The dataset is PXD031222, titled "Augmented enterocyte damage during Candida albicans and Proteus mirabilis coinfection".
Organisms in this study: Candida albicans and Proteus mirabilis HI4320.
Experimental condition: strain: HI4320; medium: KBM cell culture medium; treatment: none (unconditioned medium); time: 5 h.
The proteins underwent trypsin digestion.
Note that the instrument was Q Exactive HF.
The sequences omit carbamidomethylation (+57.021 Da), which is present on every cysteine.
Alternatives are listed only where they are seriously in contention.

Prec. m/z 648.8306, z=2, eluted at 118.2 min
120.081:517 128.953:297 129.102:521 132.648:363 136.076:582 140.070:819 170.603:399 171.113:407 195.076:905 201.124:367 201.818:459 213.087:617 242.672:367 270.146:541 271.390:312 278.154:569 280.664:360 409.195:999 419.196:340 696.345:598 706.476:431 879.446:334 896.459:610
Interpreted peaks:
278.154 y2
409.195 y3
696.345 y6
896.459 y8
129.102 y1-H2O
879.446 y8-NH3
213.087 b2-H2O
419.196 internal SSLM
Candidates, best first:
  ETGLSISSLMMK: 90%
Modifications: none | Formula: C54H97N13O19S2 | Error: +0.1 ppm | Intensity explained: 39% | Measured neutral mass: 1295.647 Da | Stretches of unproven order: E1-L4, S5-I6, S7-L9, M11-K12